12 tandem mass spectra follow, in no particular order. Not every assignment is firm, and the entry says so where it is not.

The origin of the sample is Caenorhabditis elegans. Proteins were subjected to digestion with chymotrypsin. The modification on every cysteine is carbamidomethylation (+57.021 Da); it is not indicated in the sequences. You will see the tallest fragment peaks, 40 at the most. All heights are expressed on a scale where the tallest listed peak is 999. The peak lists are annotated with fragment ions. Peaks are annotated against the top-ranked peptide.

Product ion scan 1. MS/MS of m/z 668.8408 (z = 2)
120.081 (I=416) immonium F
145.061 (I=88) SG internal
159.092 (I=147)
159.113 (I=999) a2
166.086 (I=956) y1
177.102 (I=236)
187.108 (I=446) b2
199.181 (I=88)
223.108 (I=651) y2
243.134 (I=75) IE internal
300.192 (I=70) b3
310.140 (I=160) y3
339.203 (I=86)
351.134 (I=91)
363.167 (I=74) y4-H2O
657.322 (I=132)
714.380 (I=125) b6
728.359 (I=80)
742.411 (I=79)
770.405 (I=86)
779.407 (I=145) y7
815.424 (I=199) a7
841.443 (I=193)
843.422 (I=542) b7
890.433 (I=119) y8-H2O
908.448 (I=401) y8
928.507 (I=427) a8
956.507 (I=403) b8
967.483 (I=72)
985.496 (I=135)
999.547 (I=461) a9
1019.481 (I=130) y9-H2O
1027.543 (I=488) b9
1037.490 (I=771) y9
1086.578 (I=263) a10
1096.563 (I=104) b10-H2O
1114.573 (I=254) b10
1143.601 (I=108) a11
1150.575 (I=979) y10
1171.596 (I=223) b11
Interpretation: SVIEEREIASGF, probability 0.99
Formula: C58H93N15O21
Share of listed intensity explained: 88%
Bonds covered: 10 of 11
Source protein: U1 small nuclear ribonucleoprotein 70 kDa (rnp-7, Q09584)
Protein's organism: Caenorhabditis elegans
Precursor neutral mass: 1335.667 Da
Stretches of unproven order: S1-V2

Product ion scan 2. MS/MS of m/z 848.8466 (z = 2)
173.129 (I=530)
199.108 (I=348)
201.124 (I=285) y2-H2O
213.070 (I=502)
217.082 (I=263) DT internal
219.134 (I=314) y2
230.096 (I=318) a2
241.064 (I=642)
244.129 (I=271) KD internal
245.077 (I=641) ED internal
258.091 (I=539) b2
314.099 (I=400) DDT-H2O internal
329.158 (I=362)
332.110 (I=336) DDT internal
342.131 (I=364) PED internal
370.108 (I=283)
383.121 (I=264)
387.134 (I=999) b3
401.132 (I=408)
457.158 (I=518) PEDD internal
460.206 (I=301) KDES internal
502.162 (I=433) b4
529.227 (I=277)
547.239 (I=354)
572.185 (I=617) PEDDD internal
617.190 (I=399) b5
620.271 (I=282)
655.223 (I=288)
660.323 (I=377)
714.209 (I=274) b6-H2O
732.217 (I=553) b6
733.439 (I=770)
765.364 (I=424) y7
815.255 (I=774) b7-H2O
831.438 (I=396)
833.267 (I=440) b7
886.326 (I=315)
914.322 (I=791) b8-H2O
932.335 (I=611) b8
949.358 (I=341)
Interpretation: CPEDDDTVKDESSIS, probability 0.98
Formula: C66H105N17O33S
Share of listed intensity explained: 62%
Bonds covered: 8 of 14
Source protein: Spliceosome-associated protein CWC27 homolog (cyn-16, Q9XXI7)
Protein's organism: Caenorhabditis elegans
Precursor neutral mass: 1695.679 Da
Stretches of unproven order: C1-P2, K9-S13, I14-S15

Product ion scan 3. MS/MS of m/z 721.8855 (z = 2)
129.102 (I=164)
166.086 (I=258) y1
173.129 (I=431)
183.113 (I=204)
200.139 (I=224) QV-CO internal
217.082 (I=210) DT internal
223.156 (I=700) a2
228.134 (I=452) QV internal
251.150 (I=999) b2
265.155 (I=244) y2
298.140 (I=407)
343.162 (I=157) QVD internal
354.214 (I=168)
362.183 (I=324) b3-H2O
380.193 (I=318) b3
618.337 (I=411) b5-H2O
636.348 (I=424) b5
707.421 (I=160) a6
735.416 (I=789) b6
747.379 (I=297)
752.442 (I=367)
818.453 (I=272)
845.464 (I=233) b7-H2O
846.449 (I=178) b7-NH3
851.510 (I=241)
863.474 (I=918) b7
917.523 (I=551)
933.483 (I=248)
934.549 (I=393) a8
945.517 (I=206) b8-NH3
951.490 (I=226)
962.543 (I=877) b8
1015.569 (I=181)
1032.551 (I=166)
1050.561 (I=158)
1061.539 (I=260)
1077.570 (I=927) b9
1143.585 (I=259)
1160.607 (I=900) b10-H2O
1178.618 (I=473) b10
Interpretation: HLEKQVQVDTVF, probability 0.99
Formula: C65H103N17O20
Share of listed intensity explained: 70%
Bonds covered: 9 of 11
Source protein: Large ribosomal subunit protein uL3 (rpl-3, P50880)
Protein's organism: Caenorhabditis elegans
Precursor neutral mass: 1441.756 Da
Stretches of unproven order: H1-L2, K4-Q5

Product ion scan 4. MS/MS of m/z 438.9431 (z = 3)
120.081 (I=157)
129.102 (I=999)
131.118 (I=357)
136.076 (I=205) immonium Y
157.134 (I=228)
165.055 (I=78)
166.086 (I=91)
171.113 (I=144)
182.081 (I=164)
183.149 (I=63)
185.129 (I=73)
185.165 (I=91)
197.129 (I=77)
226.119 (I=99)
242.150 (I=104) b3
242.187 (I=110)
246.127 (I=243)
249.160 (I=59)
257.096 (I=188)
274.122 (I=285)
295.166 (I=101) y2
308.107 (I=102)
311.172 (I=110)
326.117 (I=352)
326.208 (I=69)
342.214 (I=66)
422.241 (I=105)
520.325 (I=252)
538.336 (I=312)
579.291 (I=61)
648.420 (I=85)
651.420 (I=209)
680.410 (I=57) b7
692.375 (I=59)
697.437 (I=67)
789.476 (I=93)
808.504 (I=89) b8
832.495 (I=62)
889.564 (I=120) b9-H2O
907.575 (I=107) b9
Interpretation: GAIKPVNKVLYI, probability 0.70 or LGAIKPVNKVLY, probability 0.20
Different peptides fit this precursor.
Precursor neutral mass: 1313.807 Da

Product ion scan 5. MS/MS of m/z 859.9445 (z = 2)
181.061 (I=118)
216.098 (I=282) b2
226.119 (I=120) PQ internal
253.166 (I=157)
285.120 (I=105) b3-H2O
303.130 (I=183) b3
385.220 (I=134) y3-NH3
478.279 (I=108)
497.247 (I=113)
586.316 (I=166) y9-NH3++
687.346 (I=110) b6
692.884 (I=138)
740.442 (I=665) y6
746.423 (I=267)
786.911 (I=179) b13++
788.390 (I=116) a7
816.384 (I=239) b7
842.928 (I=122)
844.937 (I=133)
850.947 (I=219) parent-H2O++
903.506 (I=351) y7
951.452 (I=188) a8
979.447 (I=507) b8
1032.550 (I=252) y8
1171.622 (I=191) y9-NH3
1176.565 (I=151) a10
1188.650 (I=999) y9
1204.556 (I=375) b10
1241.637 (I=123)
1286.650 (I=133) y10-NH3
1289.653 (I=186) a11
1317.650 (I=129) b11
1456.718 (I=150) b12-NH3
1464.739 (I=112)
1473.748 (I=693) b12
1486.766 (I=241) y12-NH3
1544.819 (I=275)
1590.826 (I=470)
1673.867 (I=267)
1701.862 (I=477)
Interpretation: SQSLDREYPQIRVQ, probability 0.99
Formula: C73H119N23O25
Share of listed intensity explained: 71%
Bonds covered: 10 of 13
Source protein: Vitellogenin-6 (vit-6, P18948)
Protein's organism: Caenorhabditis elegans
Precursor neutral mass: 1717.874 Da
Stretches of unproven order: S1-Q2, L4-D5, P9-Q10

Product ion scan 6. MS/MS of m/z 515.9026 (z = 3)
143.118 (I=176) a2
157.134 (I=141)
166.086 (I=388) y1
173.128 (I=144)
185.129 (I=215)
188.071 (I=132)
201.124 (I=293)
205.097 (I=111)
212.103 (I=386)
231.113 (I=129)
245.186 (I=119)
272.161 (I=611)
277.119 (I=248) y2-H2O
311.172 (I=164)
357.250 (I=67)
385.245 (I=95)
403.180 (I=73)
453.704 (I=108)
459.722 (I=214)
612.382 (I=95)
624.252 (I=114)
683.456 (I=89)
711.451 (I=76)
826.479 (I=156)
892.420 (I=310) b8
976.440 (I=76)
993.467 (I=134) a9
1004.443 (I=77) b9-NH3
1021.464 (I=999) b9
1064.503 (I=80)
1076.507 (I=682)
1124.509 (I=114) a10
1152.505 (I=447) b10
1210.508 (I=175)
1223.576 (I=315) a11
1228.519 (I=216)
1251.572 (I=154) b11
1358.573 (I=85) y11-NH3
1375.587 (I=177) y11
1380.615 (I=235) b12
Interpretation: GLKNIQAEEMVEF plus a calcium ion in place of two protons (+37.947 Da), site not determined, probability 0.90
Source protein: ATP synthase subunit alpha, mitochondrial (atp-1, Q9XXK1)
Protein's organism: Caenorhabditis elegans
Precursor neutral mass: 1544.686 Da

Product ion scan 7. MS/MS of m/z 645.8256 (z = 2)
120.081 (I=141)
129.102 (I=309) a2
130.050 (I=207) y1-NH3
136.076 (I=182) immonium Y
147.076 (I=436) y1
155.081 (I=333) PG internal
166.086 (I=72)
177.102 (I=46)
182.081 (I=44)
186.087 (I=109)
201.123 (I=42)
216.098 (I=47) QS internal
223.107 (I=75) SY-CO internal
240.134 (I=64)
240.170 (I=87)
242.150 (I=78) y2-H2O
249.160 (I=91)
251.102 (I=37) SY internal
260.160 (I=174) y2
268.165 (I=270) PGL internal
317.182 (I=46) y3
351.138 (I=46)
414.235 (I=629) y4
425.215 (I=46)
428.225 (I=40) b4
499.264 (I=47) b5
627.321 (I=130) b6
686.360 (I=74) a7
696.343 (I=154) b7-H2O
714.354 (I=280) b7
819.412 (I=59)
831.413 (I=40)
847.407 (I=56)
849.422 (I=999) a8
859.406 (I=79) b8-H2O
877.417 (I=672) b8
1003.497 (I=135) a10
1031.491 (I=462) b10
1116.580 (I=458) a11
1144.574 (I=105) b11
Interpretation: VGRDAQSYPGLQ, probability 0.99
Formula: C55H87N17O19
Share of listed intensity explained: 87%
Bonds covered: 8 of 11
Source protein: Peptidase M16 N-terminal domain-containing protein (ucr-2.3, Q9TZ33)
Protein's organism: Caenorhabditis elegans
Precursor neutral mass: 1289.637 Da
Stretches of unproven order: V1-D4

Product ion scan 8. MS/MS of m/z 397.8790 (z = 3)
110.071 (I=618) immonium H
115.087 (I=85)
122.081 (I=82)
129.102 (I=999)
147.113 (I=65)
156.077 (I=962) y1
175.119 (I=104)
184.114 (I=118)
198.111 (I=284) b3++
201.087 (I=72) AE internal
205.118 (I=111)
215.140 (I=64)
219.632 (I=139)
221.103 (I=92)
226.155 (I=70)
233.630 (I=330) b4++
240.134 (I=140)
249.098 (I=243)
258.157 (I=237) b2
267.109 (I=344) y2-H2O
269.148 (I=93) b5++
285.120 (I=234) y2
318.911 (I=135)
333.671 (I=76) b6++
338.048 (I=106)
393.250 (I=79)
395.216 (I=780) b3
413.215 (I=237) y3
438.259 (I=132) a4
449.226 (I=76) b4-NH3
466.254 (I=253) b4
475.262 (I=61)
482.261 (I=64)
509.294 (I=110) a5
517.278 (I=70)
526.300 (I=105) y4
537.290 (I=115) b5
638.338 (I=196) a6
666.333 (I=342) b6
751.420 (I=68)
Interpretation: TRHAAEIKEH, probability 0.99
Formula: C50H82N18O16
Share of listed intensity explained: 66%
Bonds covered: 8 of 9
Source protein: TPR_MLP1_2 domain-containing protein (npp-21, Q5WRT9)
Protein's organism: Caenorhabditis elegans
Precursor neutral mass: 1190.615 Da
Stretches of unproven order: T1-R2

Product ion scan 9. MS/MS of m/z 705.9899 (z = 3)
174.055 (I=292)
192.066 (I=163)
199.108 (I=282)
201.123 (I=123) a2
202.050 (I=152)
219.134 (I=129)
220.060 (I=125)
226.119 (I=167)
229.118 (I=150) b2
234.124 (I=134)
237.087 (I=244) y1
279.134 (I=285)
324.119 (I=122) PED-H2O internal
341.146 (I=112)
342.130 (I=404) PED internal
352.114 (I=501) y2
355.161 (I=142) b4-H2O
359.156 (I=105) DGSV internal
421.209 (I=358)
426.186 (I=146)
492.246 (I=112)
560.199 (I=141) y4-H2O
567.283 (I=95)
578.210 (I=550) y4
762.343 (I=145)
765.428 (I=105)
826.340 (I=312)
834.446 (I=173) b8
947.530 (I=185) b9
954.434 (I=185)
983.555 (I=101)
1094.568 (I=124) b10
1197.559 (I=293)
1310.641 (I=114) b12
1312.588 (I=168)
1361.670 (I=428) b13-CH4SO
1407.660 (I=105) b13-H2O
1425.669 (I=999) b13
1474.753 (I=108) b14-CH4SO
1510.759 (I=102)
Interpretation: LDGSVKPHLM(ox)SEDIPEDW(diox), probability 0.90
Formula: C91H138N22O34S
Share of listed intensity explained: 54%
Bonds covered: 9 of 17
Source protein: Protein disulfide-isomerase 2 (pdi-2, Q17770)
Protein's organism: Caenorhabditis elegans
Precursor neutral mass: 2114.948 Da
Stretches of unproven order: L1-D2, G3-H8, S11-E12, P15-E16

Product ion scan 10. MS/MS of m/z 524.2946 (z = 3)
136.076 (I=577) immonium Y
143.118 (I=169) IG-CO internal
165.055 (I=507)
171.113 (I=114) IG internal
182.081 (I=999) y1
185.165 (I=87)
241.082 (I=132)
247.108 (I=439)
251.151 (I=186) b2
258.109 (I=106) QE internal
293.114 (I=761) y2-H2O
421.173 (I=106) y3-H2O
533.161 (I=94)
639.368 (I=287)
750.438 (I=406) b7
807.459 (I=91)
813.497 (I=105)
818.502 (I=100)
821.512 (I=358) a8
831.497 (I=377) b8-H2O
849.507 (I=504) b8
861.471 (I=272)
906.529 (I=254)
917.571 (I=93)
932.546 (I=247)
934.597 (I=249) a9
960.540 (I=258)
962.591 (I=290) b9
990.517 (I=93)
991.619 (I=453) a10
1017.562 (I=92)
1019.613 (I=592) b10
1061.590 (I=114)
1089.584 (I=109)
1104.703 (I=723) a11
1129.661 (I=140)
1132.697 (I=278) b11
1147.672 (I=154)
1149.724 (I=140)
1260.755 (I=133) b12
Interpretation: LHRAGSKVIGIQEY, probability 0.99
Formula: C70H115N21O20
Share of listed intensity explained: 66%
Bonds covered: 8 of 13
Source protein: Glutamate dehydrogenase (gdh-1, Q23621)
Protein's organism: Caenorhabditis elegans
Precursor neutral mass: 1569.862 Da
Stretches of unproven order: L1-H2, R3-K7

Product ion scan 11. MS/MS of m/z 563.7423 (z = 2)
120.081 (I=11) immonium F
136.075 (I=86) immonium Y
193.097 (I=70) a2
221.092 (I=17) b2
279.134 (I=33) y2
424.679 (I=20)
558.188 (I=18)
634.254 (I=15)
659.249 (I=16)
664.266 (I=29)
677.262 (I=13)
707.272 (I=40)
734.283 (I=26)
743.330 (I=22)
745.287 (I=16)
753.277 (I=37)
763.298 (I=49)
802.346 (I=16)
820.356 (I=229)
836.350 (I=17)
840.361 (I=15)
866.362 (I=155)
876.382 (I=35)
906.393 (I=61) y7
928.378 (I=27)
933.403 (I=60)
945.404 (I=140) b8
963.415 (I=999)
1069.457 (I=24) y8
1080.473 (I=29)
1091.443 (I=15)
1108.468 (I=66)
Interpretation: GYIESFLPY with a calcium ion in place of two protons (+37.947 Da); the site is not settled, probability 0.40
Precursor neutral mass: 1125.470 Da

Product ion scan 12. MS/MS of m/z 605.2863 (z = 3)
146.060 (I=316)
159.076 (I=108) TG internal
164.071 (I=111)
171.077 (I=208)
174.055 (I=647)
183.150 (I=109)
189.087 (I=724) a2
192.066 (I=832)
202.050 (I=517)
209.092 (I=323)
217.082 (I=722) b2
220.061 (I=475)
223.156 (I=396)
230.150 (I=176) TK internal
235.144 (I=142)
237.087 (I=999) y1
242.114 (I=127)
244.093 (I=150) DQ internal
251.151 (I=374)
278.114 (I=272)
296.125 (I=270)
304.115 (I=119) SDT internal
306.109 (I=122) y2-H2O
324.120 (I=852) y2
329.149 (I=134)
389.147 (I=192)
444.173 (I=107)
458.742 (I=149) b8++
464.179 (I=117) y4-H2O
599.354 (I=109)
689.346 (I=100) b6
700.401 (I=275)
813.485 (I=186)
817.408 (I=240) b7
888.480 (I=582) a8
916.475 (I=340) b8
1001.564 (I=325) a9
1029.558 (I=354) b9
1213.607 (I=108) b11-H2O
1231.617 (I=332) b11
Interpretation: SETKKDQVISDTGTSW(diox), probability 0.90
Formula: C75H120N20O32
Share of listed intensity explained: 52%
Bonds covered: 8 of 15
Source protein: Aspartic protease 1 (asp-1, G5EEI4)
Protein's organism: Caenorhabditis elegans
Precursor neutral mass: 1812.837 Da
Stretches of unproven order: S1-E2, T3-D6, S10-D11, T12-T14